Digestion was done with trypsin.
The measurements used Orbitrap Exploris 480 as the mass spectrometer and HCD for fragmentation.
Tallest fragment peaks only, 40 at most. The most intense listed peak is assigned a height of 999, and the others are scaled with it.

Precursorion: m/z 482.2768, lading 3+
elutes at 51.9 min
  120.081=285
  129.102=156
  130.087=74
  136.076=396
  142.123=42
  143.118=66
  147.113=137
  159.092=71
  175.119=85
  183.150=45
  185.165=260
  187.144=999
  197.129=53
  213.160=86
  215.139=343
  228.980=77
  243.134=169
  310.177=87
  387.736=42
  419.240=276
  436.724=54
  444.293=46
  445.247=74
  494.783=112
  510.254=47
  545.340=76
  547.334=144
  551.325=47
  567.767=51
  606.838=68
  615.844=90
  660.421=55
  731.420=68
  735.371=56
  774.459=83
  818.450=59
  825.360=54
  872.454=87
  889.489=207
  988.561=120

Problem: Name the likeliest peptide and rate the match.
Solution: {"TIELVDNLKPFR": "99%"}

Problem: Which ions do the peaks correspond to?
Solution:
| m/z | ion |
|---|---|
| 120.081 | imm(F) |
| 175.119 | y(1) |
| 185.165 | internal LV-CO |
| 187.144 | a(2) |
| 197.129 | b(2)-H2O |
| 213.160 | internal LV |
| 215.139 | b(2) |
| 243.134 | internal IE |
| 387.736 | y(6)++ |
| 419.240 | y(3) |
| 445.247 | y(7)++ |
| 494.783 | y(8)++ |
| 547.334 | y(4) |
| 551.325 | y(9)++ |
| 606.838 | y(10)-H2O++ |
| 615.844 | y(10)++ |
| 660.421 | y(5) |
| 774.459 | y(6) |
| 872.454 | y(7)-NH3 |
| 889.489 | y(7) |
| 988.561 | y(8) |

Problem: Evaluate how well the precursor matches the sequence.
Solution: That is an error of 0.0 ppm, since the calculated m/z is 482.2768.